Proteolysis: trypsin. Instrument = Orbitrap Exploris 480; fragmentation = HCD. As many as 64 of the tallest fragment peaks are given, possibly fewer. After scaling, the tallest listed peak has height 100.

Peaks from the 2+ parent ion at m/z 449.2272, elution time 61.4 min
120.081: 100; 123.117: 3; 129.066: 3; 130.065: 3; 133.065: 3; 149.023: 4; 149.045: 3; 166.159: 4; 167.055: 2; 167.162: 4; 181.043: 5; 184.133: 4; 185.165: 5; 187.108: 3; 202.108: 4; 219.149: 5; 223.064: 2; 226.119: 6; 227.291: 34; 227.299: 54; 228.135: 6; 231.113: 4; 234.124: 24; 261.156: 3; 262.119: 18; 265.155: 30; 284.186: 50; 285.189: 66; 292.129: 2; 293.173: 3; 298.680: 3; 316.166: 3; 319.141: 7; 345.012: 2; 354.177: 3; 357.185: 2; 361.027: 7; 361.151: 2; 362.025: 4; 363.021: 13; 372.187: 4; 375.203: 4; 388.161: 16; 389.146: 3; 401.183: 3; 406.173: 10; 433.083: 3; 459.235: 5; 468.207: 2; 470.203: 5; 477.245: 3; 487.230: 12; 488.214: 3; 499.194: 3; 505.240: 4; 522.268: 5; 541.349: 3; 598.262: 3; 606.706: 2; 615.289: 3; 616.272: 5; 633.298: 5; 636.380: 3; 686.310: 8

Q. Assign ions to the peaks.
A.
120.08: Imm-F
234.12: a2
262.12: b2
265.16: y2
292.13: int(FGS)
319.14: b3
372.19: int(GSVQ)
375.20: y3-H2O
388.16: b4-H2O
389.15: b4-NH3
406.17: b4
477.25: a5
487.23: b5-H2O
488.21: b5-NH3
505.24: b5
615.29: b6-H2O
616.27: b6-NH3
633.30: b6

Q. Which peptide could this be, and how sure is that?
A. NFGSVQFV [secure, 98%]

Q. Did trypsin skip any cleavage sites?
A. None were missed.

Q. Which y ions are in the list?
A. y2.

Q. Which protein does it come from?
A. Lactadherin (MFGE8, Q08431), residues 309 to 316.

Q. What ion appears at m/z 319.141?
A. The peak at m/z 319.141 belongs to b3, i.e. the first 3 residues (NFG), charge 1+.